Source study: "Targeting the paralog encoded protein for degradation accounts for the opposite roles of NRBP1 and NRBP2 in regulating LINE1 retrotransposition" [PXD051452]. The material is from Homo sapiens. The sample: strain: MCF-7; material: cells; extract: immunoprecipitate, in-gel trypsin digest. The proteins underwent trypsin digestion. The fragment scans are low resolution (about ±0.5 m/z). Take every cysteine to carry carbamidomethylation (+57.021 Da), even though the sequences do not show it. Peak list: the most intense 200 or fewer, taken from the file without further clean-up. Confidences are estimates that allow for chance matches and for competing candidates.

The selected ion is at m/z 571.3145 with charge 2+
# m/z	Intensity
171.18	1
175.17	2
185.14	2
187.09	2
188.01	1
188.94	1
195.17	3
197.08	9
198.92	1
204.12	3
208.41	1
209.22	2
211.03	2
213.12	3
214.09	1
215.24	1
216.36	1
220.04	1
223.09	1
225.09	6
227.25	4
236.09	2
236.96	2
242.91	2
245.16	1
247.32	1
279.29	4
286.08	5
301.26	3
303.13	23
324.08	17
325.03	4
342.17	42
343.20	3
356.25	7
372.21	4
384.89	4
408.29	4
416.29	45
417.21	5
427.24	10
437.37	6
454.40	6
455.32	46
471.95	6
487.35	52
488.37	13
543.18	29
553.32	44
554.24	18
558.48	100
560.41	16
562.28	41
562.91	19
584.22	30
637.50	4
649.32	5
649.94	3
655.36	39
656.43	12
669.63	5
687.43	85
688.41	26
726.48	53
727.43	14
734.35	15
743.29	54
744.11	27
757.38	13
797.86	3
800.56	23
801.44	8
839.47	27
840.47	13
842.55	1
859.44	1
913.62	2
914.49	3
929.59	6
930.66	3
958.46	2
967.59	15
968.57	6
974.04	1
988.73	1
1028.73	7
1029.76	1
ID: [+42.0106]-ALVEEALAQR
Confidence in the match: 80%
Alternatives: [+42.0106]-ALVEEAALQR - 10%
The peaks leave doubt about the order of one residue pair.
Neutral mass: 1140.614 Da
Ion assignments, taking the likeliest candidate: [(175.17, "y1"), (227.25, "b2"), (303.13, "y2"), (356.25, "y3-H2O"), (427.24, "a4"), (437.37, "b4-H2O"), (455.32, "b4"), (487.35, "y4"), (488.37, "y4 M+1"), (558.48, "y5"), (562.28, "parent-H2O^2+"), (584.22, "b5"), (637.50, "b6-H2O"), (655.36, "b6"), (656.43, "b6 M+1"), (687.43, "y6"), (688.41, "y6 M+1"), (839.47, "b8"), (840.47, "b8 M+1"), (967.59, "b9"), (968.57, "b9 M+1"), (1028.73, "y9"), (1029.76, "y9 M+1")]